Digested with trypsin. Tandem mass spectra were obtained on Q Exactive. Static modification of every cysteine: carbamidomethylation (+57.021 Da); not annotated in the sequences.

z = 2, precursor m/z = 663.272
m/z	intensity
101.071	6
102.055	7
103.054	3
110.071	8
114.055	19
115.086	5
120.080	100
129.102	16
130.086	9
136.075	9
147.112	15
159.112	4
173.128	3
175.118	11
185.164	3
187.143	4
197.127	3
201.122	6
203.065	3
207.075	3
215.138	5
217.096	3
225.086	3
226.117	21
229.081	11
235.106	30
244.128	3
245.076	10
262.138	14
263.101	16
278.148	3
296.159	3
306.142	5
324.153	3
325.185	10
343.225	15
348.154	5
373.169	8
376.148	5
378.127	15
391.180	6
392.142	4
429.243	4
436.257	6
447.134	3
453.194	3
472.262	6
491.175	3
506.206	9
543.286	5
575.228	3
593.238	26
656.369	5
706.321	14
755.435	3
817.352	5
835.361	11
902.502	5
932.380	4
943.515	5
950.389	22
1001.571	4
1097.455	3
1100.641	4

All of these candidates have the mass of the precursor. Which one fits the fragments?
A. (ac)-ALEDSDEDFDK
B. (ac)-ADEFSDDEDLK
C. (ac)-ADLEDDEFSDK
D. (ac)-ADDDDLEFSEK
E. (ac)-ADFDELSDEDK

E ((ac)-ADFDELSDEDK). Matched b and y fragment ions: 3 for A, 4 for B, 5 for C, 4 for D and 13 for E.

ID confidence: 0.99
Fragment ions: {"immonium E": 102.06, "b1": 114.06, "immonium F": 120.08, "y1-18": 129.10, "y1-17": 130.09, "y1": 147.11, "internal LS-28": 173.13, "internal LS": 201.12, "internal SD": 203.07, "b2": 229.08, "internal DF-28": 235.11, "y2-18": 244.13, "internal DE": 245.08, "y2": 262.14, "internal DF": 263.10, "a3": 348.15, "y3-18": 373.17, "b3": 376.15, "internal DFD": 378.13, "y3": 391.18, "internal FDE": 392.14, "internal SDED": 447.13, "b4": 491.18, "y4": 506.21, "y5-18": 575.23, "y5": 593.24, "y6": 706.32, "y7-18": 817.35, "y7": 835.36, "y8-18": 932.38, "y8": 950.39, "y9": 1097.46}